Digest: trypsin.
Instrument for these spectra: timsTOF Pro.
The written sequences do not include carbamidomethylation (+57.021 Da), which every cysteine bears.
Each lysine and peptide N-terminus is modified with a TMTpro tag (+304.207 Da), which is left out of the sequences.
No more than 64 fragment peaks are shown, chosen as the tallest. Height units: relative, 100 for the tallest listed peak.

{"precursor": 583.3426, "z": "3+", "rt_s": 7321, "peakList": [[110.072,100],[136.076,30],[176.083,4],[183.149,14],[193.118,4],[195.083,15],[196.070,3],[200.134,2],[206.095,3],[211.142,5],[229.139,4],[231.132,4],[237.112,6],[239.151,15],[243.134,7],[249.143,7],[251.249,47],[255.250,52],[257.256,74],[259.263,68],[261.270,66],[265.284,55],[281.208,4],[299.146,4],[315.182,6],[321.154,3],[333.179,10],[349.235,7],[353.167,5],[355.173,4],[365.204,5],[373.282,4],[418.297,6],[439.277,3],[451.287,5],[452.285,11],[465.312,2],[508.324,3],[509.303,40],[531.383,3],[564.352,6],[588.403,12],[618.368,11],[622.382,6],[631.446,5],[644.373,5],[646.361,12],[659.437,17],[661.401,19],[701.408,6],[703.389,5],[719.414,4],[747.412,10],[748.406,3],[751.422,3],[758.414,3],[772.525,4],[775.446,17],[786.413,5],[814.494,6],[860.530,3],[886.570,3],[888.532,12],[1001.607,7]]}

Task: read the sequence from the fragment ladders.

The neutral mass calculated from the precursor m/z 583.3426 and charge 3+ is 1747.006 Da.

Here is the y series, read from the C-terminus and starting from water plus a proton (19.018):
y 564.352: +545.334 = residues left unassigned
y 661.401: +97.049 = P
y 775.446: +114.045 = N
y 888.532: +113.086 = L/I
y 1001.607: +113.075 = L/I
Going from the last y ion to the whole peptide (MH+): 746.41 = residues left unassigned

b-ion series, N-terminus onward, starting at 1.007 (a proton):
b1 452.285: +451.278 = F with the terminal +304.21
b2 509.303: +57.018 = G
b3 646.361: +137.058 = H
b4 747.412: +101.051 = T

Result: FGHTLLNP<545.334>, incomplete where a mass is shown. L = Leu or Ile.

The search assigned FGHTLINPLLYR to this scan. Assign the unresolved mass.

LLYR weighs 545.333, for the gap of 545.334.
Its calculated mass is 1747.011 Da, and the precursor gives 1747.006.

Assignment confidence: 0.99
Peaks accounted for: 110.072 -> Imm-H | 509.303 -> b2 | 136.076 -> Imm-Y | 661.401 -> y5 | 775.446 -> y6 | 888.532 -> y7 | 646.361 -> b3 | 618.368 -> a3 | 452.285 -> b1 | 747.412 -> b4 | 1001.607 -> y8 | 564.352 -> y4 | 365.204 -> b4-H2O^2 | 644.373 -> y5-NH3 | 719.414 -> a4 | 321.154 -> y2-NH3 | 758.414 -> y6-NH3